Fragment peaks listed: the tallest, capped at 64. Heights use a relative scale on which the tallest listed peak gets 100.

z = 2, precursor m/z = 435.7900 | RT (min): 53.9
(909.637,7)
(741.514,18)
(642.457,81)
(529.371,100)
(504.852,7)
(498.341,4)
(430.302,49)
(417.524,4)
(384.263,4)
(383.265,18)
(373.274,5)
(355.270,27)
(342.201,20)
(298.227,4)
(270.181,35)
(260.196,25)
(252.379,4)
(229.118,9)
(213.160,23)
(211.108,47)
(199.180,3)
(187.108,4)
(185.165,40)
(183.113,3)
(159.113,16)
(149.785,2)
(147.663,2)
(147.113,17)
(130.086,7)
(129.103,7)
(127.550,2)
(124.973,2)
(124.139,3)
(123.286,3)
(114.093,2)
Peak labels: 129.103: y1-H2O, 130.086: y1-NH3, 147.113: y1, 185.165: VI-CO internal, 211.108: b2-H2O, 213.160: VI internal, 229.118: b2, 260.196: y2, 270.181: IVG internal, 342.201: b3, 355.270: y3-H2O, 373.274: y3, 383.265: IVGL internal, 430.302: y4, 529.371: y5, 642.457: y6, 741.514: y7
Ranking:
1. (+42.01)-SVIVGLIK - 0.90
Mods: acetylation on the N-terminus; Monoisotopic mass: 869.5586 Da; Precursor error: +7.9 ppm; Bond coverage: 7 of 7; Protein match: Ubiquitin-conjugating enzyme E2 variant 3 (UEVLD, Q8IX04); Position in protein: 122-129; Species: Homo sapiens; Residues the ladder does not order: none

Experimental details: Material from Homo sapiens was analysed. enzyme=trypsin. Which fragmentation method? HCD.